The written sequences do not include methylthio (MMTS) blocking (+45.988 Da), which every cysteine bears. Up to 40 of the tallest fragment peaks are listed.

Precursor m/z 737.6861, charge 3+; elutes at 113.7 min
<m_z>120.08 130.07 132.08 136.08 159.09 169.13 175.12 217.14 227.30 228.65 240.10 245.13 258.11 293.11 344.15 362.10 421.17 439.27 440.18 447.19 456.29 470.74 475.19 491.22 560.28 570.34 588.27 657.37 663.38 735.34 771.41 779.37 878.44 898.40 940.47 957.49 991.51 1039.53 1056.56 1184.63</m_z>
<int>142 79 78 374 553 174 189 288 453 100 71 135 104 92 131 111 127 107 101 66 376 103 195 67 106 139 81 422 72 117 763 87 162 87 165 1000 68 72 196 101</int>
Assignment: IMDDIFYEQVWNSNPALR (prob. 99%)
Modified residues: none | Elemental formula: C100H147N25O30S | Error: -4.6 ppm | Share of listed intensity explained: 85% | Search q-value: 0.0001
Fragment annotation: imm. F 120.08, imm. Y 136.08, imm. W 159.09, y1 175.12, a2 217.14, y4^2+ 228.65, int(EQ-H2O) 240.10, b2 245.13, int(EQ) 258.11, int(YE) 293.11, int(DDI) 344.15, int(MDD) 362.10, int(YEQ) 421.17, y4-NH3 439.27, int(FYE) 440.18, a4 447.19, y4 456.29, y8-NH3^2+ 470.74, b4 475.19, int(DDIF) 491.22, a5 560.28, y5 570.34, b5 588.27, y6 657.37, b6 735.34, y7 771.41, b7 898.40, y8-NH3 940.47, y8 957.49, y9-NH3 1039.53, y9 1056.56, y10 1184.63

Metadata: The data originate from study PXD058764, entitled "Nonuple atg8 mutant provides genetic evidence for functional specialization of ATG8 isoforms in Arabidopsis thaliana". The origin of the sample is Arabidopsis thaliana. Experimental condition: strain: Col-0; material: seedlings, 7-day-old; extract: streptavidin pull-down of biotinylated proteins, on-bead trypsin digest. Digest: trypsin. MS2 spectra: HCD, acquired on Orbitrap Exploris 480.